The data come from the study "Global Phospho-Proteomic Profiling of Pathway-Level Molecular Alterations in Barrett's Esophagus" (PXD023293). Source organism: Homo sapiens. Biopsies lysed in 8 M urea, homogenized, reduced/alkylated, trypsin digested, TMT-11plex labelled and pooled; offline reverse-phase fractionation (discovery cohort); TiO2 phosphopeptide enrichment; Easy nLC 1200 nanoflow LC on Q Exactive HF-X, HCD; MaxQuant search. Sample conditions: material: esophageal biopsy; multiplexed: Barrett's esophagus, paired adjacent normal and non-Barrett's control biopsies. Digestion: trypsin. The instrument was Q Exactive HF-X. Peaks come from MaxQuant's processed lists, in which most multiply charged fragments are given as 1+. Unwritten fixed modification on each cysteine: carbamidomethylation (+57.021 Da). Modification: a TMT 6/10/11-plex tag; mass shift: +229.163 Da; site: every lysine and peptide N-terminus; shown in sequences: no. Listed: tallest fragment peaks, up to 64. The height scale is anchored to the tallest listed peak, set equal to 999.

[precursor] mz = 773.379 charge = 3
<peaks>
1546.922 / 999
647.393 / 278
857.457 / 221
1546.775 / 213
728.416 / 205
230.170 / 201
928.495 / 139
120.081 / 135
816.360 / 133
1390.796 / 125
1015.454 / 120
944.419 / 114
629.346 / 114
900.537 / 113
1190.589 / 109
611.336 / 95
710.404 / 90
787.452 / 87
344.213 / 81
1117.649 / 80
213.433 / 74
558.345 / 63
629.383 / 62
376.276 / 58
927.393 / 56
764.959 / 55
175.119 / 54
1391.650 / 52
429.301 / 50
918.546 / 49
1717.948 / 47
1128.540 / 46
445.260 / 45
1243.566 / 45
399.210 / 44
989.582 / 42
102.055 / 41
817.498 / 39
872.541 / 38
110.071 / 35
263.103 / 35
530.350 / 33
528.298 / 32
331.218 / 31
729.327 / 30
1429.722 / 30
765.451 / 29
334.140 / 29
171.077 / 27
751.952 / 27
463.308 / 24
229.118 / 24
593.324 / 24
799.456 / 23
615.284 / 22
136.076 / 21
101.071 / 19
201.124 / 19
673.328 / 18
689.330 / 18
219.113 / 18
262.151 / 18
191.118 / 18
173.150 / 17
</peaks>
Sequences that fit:
1. NPSTVEAFDLAQSNSEHSR, 99%
Molecular formula: C94[13C]4H153N28[15N]O36
Calculated mass: 2317.1138 Da
Bond coverage: 16 of 18
Protein's organism: Homo sapiens
Peak assignments:
857.457 → b6
728.416 → b5
230.170 → intact tag
928.495 → b7
120.081 → Imm-F
816.360 → y7
1015.454 → y9
944.419 → y8
629.346 → b4
1190.589 → b9
611.336 → b4-H2O
710.404 → b5-H2O
344.213 → b1
927.393 → y8-NH3
175.119 → y1
1128.540 → y10
1243.566 → y11
399.210 → y3
102.055 → Imm-E
110.071 → Imm-H
528.298 → b3
729.327 → y6
334.140 → internal-AFD
615.284 → y5
101.071 → Imm-Q
262.151 → y2